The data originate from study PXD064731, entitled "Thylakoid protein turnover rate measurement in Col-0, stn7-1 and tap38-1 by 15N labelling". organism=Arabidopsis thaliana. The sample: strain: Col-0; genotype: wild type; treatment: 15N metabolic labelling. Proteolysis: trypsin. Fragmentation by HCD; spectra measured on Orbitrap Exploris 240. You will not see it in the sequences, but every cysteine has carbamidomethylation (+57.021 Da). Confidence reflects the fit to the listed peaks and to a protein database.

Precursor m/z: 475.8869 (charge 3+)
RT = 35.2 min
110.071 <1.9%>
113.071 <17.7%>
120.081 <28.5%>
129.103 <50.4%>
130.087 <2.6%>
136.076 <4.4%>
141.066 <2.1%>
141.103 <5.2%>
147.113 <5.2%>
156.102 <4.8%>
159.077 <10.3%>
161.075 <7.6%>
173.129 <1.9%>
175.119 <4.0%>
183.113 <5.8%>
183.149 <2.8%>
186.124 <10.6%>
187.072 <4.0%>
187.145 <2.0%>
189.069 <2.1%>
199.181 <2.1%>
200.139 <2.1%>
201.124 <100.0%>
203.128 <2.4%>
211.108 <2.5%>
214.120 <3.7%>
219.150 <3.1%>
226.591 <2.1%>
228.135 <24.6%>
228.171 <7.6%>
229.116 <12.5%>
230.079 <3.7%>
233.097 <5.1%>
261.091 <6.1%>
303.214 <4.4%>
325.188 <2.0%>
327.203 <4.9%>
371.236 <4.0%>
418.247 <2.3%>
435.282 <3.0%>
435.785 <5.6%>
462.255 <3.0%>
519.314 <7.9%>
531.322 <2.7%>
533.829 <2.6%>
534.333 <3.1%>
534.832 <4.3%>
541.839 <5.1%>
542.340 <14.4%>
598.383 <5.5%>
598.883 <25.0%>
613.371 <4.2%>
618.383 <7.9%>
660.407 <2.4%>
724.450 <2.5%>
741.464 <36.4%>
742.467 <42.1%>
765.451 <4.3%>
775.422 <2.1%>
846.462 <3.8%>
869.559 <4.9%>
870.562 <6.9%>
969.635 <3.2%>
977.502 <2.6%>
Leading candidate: GMMEMAEELKEK
Confidence in the match: high, 90%
Modifications: none
Elemental formula: C58H100N14O21S3
Calculated mass: 1424.6350 Da
Matched intensity: 13%
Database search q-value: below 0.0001
Residues whose order the peaks leave open: G1-M2, M3-E4, E7-E11
Ions assigned: 147.11 [y1] | 775.42 [y6] | 846.46 [y7] | 977.50 [y8] | 189.07 [b2] | 129.10 [y1-H2O] | 130.09 [y1-NH3] | 161.08 [a2]